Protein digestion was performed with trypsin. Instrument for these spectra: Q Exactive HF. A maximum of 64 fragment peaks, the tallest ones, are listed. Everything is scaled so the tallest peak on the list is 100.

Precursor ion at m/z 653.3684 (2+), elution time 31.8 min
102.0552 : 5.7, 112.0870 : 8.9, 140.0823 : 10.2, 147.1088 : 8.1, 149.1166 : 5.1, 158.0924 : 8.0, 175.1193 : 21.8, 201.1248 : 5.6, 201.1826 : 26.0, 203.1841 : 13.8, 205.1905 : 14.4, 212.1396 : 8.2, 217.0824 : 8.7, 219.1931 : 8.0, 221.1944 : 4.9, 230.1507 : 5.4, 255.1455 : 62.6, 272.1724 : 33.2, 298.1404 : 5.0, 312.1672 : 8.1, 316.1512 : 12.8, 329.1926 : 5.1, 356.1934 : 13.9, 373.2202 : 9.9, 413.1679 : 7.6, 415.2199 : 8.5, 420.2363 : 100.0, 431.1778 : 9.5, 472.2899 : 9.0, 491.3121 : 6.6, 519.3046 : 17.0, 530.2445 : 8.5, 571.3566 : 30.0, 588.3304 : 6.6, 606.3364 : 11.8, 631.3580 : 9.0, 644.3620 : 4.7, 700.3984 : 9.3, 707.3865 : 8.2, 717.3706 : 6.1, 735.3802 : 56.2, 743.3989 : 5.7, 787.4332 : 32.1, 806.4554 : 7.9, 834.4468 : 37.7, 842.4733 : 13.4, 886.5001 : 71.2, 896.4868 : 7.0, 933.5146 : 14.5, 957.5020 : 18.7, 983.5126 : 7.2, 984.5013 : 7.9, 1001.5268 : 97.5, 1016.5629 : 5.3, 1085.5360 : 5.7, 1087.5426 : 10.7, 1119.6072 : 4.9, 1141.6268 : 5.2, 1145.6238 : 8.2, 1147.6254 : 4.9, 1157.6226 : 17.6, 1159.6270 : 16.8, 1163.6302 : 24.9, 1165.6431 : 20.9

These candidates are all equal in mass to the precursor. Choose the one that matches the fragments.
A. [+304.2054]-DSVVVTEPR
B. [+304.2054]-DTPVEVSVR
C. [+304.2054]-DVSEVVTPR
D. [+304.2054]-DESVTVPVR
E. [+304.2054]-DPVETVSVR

(C)
Series b and y, matched ions: 6 for A, 3 for B, 14 for C, 5 for D and 3 for E.

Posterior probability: 99%
Peak annotations: b1 420.2363; y8 886.5001; y2-NH3 255.1455; b4 735.3802; b5 834.4468; y2 272.1724; y7 787.4332; y5 571.3566; y1 175.1193; b2 519.3046; b6 933.5146; y3-NH3 356.1934; int. VSE 316.1512; b3 606.3364; y3 373.2202; y6 700.3984; y4 472.2899; imm(R-NH3) 112.0870; int. SE 217.0824; int. VSEV 415.2199; a4 707.3865; y1-NH3 158.0924; a5 806.4554; b3-H2O 588.3304; a2 491.3121; b4-H2O 717.3706; imm(E) 102.0552; int. VT 201.1248; b7-H2O 1016.5629; int. VSE-H2O 298.1404; prec-H2O^2+ 644.3620